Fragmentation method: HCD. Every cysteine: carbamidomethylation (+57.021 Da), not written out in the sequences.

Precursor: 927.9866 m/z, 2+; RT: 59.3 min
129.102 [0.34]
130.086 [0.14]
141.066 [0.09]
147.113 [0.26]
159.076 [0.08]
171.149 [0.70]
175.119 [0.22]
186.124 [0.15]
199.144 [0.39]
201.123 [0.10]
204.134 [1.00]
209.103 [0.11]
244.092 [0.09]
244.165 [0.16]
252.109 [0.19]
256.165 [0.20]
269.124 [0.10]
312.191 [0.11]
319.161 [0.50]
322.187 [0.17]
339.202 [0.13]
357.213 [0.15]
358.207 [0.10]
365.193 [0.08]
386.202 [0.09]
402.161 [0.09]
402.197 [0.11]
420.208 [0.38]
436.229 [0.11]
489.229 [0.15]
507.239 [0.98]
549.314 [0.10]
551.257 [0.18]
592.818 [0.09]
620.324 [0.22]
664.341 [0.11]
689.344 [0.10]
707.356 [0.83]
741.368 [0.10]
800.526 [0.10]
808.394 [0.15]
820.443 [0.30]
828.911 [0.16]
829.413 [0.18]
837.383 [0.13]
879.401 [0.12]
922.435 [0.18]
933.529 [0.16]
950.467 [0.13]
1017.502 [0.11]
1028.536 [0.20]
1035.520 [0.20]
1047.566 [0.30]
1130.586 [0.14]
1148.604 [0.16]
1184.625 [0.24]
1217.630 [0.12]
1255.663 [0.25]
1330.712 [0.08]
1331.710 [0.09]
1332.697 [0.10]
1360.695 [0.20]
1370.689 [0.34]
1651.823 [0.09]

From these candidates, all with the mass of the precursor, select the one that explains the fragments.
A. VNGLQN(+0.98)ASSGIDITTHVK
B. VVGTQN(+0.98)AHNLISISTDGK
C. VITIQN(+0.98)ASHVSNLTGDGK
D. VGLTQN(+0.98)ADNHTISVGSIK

B.

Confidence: 0.98
Peak identities: 204.13 [y2], 507.24 [y5], 707.36 [y7], 171.15 [a2], 319.16 [y3], 199.14 [b2], 420.21 [y4], 129.10 [y1-H2O], 1370.69 [y13], 1047.57 [y10], 820.44 [y8], 147.11 [y1], 1255.66 [y12], 1184.63 [y11], 620.32 [y6], 256.17 [b3], 1035.52 [b10], 252.11 [HN internal], 922.44 [b9], 829.41 [y16++ isotope], 1148.60 [b11], 933.53 [y9], 828.91 [y16++], 186.12 [y2-H2O], 357.21 [b4], 489.23 [y5-H2O], 808.39 [b8], 130.09 [y1-NH3], 1130.59 [b11-H2O], 339.20 [b4-H2O], 1217.63 [b12-H2O], 209.10 [AH internal], 436.23 [AHNL internal], 402.20 [y4-H2O], 1017.50 [b10-H2O], 741.37 [y14-NH3++], 689.34 [y7-H2O], 201.12 [IS internal], 386.20 [VGTQ internal], 1331.71 [b13-H2O isotope], 1651.82 [b16], 244.09 [QN(+0.98) internal], 592.82 [y11++], 141.07 [GT-H2O internal], 402.16 [GTQN(+0.98) internal], 159.08 [GT internal], 365.19 [HNL internal], 1330.71 [b13-H2O]